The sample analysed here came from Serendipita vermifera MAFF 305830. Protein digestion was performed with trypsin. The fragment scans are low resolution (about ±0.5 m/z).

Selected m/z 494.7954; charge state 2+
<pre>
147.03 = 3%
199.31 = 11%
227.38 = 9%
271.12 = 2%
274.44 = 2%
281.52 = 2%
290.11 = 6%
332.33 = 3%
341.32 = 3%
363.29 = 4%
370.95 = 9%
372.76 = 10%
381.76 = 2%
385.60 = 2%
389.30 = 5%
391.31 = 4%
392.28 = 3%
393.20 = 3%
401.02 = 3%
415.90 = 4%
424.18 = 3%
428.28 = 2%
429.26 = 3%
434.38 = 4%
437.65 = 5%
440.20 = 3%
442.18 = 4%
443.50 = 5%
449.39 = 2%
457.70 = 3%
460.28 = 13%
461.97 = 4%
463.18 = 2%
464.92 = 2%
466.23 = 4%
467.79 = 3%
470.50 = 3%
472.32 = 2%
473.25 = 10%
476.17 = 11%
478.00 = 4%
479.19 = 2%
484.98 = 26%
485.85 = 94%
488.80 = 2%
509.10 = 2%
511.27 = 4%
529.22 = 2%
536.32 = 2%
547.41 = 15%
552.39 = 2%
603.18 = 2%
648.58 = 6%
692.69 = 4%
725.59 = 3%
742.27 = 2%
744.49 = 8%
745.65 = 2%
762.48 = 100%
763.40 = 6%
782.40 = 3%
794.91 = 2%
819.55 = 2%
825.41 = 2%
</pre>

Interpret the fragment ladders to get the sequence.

Precursor at m/z 494.7954 and 2+, hence neutral mass 987.576 Da.

y series, C-terminal end first, starting from the mass of water plus a proton (19.018):
y ion 389.30: +370.28 = a gap (residues unknown)
y ion 460.28: +70.98 = A
y ion 547.41: +87.13 = S
y ion 762.48: +215.07 = a gap that may be K/Q + S, or N + T (this step gives no order)
Intact peptide (MH+) less the final y ion: 226.10 = a gap that may be E + P, or L/I + L/I (this step gives no order)

The b ions, taken from the N-terminus, build up from a proton (1.007):
b2 227.38: +226.37 = a gap that may be E + P, or L/I + L/I (this step gives no order)
b3 341.32: +113.94 = N

Joining the ladders at b 341.32 and y 547.41: 100.86 = T

Reading, N- to C-terminus: {226.37}NTSA{370.28} (unresolved stretches are given as masses).

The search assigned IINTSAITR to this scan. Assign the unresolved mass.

226.37 = II (calculated 226.168)
370.28 = ITR (calculated 370.233)
Its calculated mass is 987.571 Da, and the precursor gives 987.576.

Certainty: 99%
Interpreted peaks: 389.30: y3; 460.28: y4; 547.41: y5; 762.48: y7; 227.38: b2; 341.32: b3; 744.49: y7-H2O; 372.76: y7-H2O++; 511.27: b5-H2O; 199.31: a2; 485.85: prec-H2O++; 745.65: y7-H2O iso1; 763.40: y7 iso1